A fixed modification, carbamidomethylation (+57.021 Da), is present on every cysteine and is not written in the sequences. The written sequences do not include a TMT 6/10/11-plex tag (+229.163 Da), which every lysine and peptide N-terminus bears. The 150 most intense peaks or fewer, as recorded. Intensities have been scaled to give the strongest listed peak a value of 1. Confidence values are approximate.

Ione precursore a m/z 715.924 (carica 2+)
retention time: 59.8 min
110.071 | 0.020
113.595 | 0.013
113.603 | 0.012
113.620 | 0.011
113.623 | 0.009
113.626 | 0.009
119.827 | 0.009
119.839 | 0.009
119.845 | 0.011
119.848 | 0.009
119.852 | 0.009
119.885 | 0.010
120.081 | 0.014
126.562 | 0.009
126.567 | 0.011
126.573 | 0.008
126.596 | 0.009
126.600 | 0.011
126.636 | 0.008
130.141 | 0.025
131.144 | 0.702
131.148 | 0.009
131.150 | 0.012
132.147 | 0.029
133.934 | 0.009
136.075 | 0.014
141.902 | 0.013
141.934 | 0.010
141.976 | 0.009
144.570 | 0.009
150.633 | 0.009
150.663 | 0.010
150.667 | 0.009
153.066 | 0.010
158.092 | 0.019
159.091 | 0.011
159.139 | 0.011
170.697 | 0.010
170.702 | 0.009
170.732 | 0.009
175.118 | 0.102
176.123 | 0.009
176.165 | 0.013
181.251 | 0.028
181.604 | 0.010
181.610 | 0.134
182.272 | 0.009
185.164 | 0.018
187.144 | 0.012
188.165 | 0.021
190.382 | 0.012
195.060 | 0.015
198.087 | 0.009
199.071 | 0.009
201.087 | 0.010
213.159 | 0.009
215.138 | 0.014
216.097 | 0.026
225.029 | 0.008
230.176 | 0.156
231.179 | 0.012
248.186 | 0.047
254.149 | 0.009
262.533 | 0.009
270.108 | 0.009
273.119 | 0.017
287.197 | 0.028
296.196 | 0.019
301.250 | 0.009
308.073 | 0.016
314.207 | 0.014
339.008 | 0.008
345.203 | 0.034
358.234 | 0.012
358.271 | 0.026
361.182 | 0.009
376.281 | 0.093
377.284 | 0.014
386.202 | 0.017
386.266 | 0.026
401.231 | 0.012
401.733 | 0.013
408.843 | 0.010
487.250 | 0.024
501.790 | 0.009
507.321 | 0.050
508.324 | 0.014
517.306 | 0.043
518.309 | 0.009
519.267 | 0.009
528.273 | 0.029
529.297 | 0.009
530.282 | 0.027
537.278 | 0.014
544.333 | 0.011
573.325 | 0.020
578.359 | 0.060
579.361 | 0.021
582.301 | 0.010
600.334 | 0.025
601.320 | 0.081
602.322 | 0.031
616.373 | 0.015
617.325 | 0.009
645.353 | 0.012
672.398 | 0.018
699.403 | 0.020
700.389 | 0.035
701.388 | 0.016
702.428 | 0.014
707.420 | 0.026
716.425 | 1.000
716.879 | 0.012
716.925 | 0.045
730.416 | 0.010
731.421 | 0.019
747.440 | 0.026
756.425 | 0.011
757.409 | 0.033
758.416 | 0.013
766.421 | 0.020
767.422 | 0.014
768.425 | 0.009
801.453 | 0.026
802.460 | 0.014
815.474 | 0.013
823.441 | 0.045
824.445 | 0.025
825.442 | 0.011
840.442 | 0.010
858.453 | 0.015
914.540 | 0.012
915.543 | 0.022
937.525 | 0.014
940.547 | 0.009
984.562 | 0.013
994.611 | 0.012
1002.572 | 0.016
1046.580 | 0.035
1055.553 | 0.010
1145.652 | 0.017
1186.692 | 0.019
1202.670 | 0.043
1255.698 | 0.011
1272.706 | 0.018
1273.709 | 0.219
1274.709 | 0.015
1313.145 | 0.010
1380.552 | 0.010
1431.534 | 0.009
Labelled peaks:
y1 175.12
y8 815.47
b1 287.20
b2 386.27
b3 517.31
b4 616.37
b5 730.42
b6 801.45
b7 914.54
y1-NH3 158.09
a2 358.27
precursor-NH3++ 707.42
reporter 130.14
reporter 131.14
reporter 131.15
reporter 131.15
reporter 13C 132.15
y1 13C 176.12
b3 13C 518.31
b6 13C 802.46
Best candidate: GVMVNALSLAAR, very likely, 90%
Monoisotopic mass: 1429.8278 Da
Matched intensity: 24%
Bond coverage: 8 of 11
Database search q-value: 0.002
Order not fixed by the main ion series: S8-A11

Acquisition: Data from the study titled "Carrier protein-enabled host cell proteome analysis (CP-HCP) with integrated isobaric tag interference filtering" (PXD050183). The sample was sourced from Escherichia coli. Experimental condition: strain: DH5-alpha; material: cell lysate digest; medium: LB broth. Cleaved with trypsin. Tandem mass spectra were obtained on Orbitrap Fusion by means of HCD fragmentation.